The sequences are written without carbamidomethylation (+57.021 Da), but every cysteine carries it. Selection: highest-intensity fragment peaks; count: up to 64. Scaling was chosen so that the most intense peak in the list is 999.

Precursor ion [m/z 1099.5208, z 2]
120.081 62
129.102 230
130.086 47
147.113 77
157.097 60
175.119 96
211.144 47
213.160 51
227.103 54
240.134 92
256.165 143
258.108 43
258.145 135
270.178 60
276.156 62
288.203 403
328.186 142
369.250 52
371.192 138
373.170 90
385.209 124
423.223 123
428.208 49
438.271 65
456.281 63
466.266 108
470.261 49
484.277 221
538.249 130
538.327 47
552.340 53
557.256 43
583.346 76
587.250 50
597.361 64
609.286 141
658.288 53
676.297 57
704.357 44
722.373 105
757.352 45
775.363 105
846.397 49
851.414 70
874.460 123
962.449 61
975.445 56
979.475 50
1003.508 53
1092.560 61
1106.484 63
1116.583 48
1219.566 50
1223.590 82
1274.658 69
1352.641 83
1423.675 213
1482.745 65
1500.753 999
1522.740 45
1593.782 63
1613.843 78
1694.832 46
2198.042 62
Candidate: KEDMTAVAEMIQELADFEK - confident, 99%
Modifications: none | Formula: C94H152N22O34S2 | Precursor mass error: -0.6 ppm | From protein: SFRICE_002781 (LOC118262911, A0A2H1WBC0) | Species: Spodoptera frugiperda | Measured neutral mass: 2197.027 Da
Assignments:
120.081 62 immonium F
129.102 230 y1-H2O+
130.086 47 y1-NH3+
147.113 77 y1+
157.097 60 none
175.119 96 none
211.144 47 none
213.160 51 none
227.103 54 none
240.134 92 b2-H2O+
256.165 143 none
258.108 43 none
258.145 135 b2+
270.178 60 none
276.156 62 y2+
288.203 403 none
328.186 142 none
369.250 52 none
371.192 138 int. IQE
373.170 90 b3+
385.209 124 none
423.223 123 y3+
428.208 49 none
438.271 65 none
456.281 63 none
466.266 108 none
470.261 49 none
484.277 221 int. IQEL
538.249 130 y4+
538.327 47 none
552.340 53 none
557.256 43 none
583.346 76 none
587.250 50 b5-H2O+
597.361 64 none
609.286 141 y5+
658.288 53 b6-H2O+
676.297 57 b6+
704.357 44 y6-H2O+
722.373 105 y6+
757.352 45 b7-H2O+
775.363 105 b7+
846.397 49 b8+
851.414 70 y7+
874.460 123 none
962.449 61 y8-NH3+
975.445 56 b9+
979.475 50 y8+
1003.508 53 none
1092.560 61 y9+
1106.484 63 b10+
1116.583 48 none
1219.566 50 b11+
1223.590 82 y10+
1274.658 69 none
1352.641 83 y11+
1423.675 213 y12+
1482.745 65 none
1500.753 999 none
1522.740 45 y13+
1593.782 63 y14+
1613.843 78 none
1694.832 46 y15+
2198.042 62 parent+

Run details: Species listed for the study: Spodoptera frugiperda and Trichoplusia ni. Sample details: strain: Sf21; material: cells; extract: tryptic peptides, high pH reversed-phase prefractionated; method: MaxQuant Andromeda peak list, HCD FTMS. Digestion protease: trypsin. Fragment m/z values are singly charged equivalents where a charge could be assigned, and as recorded otherwise.